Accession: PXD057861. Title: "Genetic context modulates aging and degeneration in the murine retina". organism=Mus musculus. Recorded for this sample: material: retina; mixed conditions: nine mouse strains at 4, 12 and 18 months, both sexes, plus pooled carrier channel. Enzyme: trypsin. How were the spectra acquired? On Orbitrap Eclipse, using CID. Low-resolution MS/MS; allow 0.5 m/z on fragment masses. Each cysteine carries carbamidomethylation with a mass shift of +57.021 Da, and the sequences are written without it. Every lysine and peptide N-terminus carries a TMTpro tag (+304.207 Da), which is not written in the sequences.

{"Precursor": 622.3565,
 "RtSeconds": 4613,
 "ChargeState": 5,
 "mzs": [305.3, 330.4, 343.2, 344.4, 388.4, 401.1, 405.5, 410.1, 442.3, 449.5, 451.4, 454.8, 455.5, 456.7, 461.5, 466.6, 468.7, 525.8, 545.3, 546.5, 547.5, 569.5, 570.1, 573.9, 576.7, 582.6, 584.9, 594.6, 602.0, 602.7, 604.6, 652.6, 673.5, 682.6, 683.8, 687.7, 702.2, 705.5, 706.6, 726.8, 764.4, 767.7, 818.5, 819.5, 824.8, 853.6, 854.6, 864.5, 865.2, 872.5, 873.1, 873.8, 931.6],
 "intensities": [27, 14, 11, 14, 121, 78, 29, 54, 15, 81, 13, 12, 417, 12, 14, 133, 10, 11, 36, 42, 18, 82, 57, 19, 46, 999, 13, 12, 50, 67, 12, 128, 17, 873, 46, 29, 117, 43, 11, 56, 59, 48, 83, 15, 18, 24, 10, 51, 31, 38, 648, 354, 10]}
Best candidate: LEGTLLKPNMVTPGHACTQK [99%]
PTMs: only the fixed ones
Formula: C118[13C]21H234N30[15N]6O38S2
Monoisotopic mass: 3106.7453 Da
Share of listed intensity explained: 61%
Cleavages seen: 8 of 19
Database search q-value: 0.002
Observed mass: 3106.746 Da
Residues the ladder does not order: L1-T4, P8-N9, P13-K20
Interpreted peaks: 582.6 [y13+++], 682.6 [b7++], 873.1 [y13++], 466.6 [b6++], 652.6 [y9++], 702.2 [y10++], 818.5 [b5], 602.0 [y8++], 767.7 [y11++], 705.5 [b4], 853.6 [b10++], 819.5 [b5 isotope], 706.6 [b4 isotope]